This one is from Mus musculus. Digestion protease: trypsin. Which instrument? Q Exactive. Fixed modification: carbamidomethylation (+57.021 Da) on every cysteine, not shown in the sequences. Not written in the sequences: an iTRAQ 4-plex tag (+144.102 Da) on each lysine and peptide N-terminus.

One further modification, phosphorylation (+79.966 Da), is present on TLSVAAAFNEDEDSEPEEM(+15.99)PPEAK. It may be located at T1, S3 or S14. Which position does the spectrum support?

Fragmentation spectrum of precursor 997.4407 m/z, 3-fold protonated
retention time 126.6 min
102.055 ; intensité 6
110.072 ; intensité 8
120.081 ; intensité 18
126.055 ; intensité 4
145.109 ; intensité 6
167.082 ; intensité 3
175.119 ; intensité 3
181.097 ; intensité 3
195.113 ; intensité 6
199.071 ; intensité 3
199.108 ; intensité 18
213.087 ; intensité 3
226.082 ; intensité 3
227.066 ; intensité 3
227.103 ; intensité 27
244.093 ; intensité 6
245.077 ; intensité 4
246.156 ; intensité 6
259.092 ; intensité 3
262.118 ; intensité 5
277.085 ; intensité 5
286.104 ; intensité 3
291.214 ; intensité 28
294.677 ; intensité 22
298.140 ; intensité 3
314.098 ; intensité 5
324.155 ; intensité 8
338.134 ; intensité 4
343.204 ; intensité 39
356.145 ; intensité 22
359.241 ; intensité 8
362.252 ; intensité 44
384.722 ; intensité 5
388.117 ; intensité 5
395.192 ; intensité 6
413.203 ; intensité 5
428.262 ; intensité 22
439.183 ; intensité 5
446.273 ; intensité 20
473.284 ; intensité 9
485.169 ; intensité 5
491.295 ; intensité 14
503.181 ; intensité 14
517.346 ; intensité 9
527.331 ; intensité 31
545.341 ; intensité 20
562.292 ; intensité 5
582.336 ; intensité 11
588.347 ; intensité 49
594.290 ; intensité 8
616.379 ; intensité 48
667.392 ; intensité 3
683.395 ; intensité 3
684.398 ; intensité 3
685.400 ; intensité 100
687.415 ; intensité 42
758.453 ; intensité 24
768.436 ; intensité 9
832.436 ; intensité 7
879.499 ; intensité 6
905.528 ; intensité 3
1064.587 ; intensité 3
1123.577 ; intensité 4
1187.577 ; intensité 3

Checked against b5 at 616.379, b6 at 687.415 and b7 at 758.453: S14 fits, no fit for S3. b5 at 616.379, b6 at 687.415 and b7 at 758.453 can be matched with the modification on S14, but not with it on T1. TLSVAAAFNEDEDS(+79.97)EPEEM(+15.99)PPEAK, modified at S14.

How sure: 99%
Peaks accounted for:
| m/z | ion |
|---|---|
| 685.400 | y5 |
| 588.347 | y4 |
| 616.379 | b5 |
| 362.252 | y2 |
| 687.415 | b6 |
| 343.204 | y5^2 |
| 527.331 | b4-H2O |
| 291.214 | y1 |
| 227.103 | int EP |
| 758.453 | b7 |
| 356.145 | int EPE |
| 428.262 | b3-H2O |
| 294.677 | y4^2 |
| 446.273 | b3 |
| 545.341 | b4 |
| 120.081 | imm(F) |
| 199.108 | int EP-CO |
| 503.181 | int PEEM(+15.99) |
| 491.295 | y3 |
| 768.436 | y6-CH4SO |
| 517.346 | a4 |
| 473.284 | y3-H2O |
| 594.290 | y9^2 |
| 359.241 | b2 |
| 324.155 | int PPE |
| 832.436 | y6 |
| 395.192 | int PPEA |
| 145.109 | cleaved tag |
| 102.055 | imm(E) |
| 246.156 | b1 |
| 244.093 | int NE |
| 195.113 | int PP |
| 277.085 | int EM(+15.99) |
| 562.292 | y9-CH4SO^2 |
| 262.118 | int FN |
| 245.077 | int ED |
| 1123.577 | y9-CH4SO |
| 338.134 | int EPE-H2O |
| 226.082 | int NE-H2O |
| 1187.577 | y9 |
| 667.392 | y5-H2O |
| 905.528 | b8 |
| 259.092 | int EE |
| 298.140 | int PEA |
| 227.066 | int ED-H2O |